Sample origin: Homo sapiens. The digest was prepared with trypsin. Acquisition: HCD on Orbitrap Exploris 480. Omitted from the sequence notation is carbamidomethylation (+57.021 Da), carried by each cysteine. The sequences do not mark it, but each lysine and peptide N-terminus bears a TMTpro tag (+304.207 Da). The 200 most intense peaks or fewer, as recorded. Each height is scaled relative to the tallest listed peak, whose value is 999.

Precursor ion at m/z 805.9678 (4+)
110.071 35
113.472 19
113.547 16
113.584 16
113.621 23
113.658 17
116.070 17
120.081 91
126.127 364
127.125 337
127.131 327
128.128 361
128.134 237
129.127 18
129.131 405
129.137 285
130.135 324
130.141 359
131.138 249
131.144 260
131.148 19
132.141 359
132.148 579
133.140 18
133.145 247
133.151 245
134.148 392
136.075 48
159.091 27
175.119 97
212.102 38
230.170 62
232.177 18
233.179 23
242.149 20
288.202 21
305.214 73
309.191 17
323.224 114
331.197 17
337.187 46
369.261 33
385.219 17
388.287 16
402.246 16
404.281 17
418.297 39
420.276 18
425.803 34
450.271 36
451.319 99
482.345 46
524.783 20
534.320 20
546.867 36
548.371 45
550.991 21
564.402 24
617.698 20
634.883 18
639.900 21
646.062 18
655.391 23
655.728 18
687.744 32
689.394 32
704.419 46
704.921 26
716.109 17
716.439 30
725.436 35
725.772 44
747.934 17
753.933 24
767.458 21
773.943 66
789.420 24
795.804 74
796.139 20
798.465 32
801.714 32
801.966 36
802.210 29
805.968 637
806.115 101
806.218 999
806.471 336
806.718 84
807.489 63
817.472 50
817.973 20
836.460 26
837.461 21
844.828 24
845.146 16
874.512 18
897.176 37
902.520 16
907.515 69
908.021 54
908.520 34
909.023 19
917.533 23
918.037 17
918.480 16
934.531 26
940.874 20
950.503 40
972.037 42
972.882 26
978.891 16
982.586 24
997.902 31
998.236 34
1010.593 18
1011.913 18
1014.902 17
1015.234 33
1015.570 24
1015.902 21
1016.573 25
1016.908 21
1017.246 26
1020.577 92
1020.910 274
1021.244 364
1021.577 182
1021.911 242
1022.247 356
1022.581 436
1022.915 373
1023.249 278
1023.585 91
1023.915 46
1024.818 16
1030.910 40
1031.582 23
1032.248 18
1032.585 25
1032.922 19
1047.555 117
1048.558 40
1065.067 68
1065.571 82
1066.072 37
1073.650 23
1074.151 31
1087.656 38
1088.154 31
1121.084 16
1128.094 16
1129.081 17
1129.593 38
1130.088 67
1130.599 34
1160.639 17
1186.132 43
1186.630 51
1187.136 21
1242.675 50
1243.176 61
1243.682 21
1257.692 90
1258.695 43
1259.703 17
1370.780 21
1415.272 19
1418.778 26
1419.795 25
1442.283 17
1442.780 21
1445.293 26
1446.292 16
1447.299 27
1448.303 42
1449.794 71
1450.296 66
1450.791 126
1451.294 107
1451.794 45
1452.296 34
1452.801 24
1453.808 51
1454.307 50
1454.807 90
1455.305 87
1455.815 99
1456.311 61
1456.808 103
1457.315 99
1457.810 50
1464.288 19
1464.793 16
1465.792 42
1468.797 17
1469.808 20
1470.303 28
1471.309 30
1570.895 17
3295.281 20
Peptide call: KLLEGEESRISLPLPNFSSLNLR (0.99)
PTMs: only the fixed ones
Monoisotopic mass: 3219.8476 Da
Intensity explained: 61%
Bonds covered: 18 of 22
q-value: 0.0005
From protein: Vimentin (VIM, P08670)
Protein positions: 402-424
Neutral mass: 3219.842 Da
Fragment ions:
y1	175.119
y2	288.202
y3	402.246
y6	689.394
y7	836.460
y8	950.503
y9	1047.555
y10	1160.639
y11	1257.692
y12	1370.780
y14	1570.895
y16++	907.515
y17++	972.037
y19++	1065.067
y20++	1129.593
y21++	1186.132
y22++	1242.675
b1++	369.261
b2++	425.803
b3++	482.345
b4++	546.867
b6++	639.900
b7++	704.419
b8++	747.934
b9+++	550.991
b11+++	617.698
b12++	982.586
b12+++	655.391
b13+++	687.744
b14++	1087.656
b14+++	725.436
b16+++	795.804
b17+++	844.828
y3-NH3	385.219
y20-NH3++	1121.084
b9-NH3++	817.472
b11-NH3++	917.533
prec-NH3++++	801.714
prec++++	805.968
imm F	120.081
intact tag	305.214
reporter ion	126.127
reporter ion	127.125
reporter ion	127.131
reporter ion	128.128
reporter ion	128.134
reporter ion	129.127
reporter ion	129.131
reporter ion	129.137
reporter ion	130.135
reporter ion	130.141
reporter ion	131.138
reporter ion	131.144
reporter ion	131.148
reporter ion	132.141
reporter ion	132.148
reporter ion	133.140
reporter ion	133.145
reporter ion	133.151
reporter ion	134.148
b12+++ isotope	655.728
b7++ isotope	704.921
b14+++ isotope	725.772
b16+++ isotope	796.139
prec-NH3++++ isotope	801.966
prec-NH3++++ 2nd isotope	802.210
prec++++ isotope	806.218
prec++++ 2nd isotope	806.471
prec++++ 3rd isotope	806.718
b9-NH3++ isotope	817.973
y7 isotope	837.461
y16++ isotope	908.021
y16++ 2nd isotope	908.520
y16++ 3rd isotope	909.023
b11-NH3++ isotope	918.037
y9 isotope	1048.558
y19++ isotope	1065.571
y19++ 2nd isotope	1066.072
b14++ isotope	1088.154
y20++ isotope	1130.088
y20++ 2nd isotope	1130.599
y21++ isotope	1186.630
y21++ 2nd isotope	1187.136
y22++ isotope	1243.176
y22++ 2nd isotope	1243.682
y11 isotope	1258.695
y11 2nd isotope	1259.703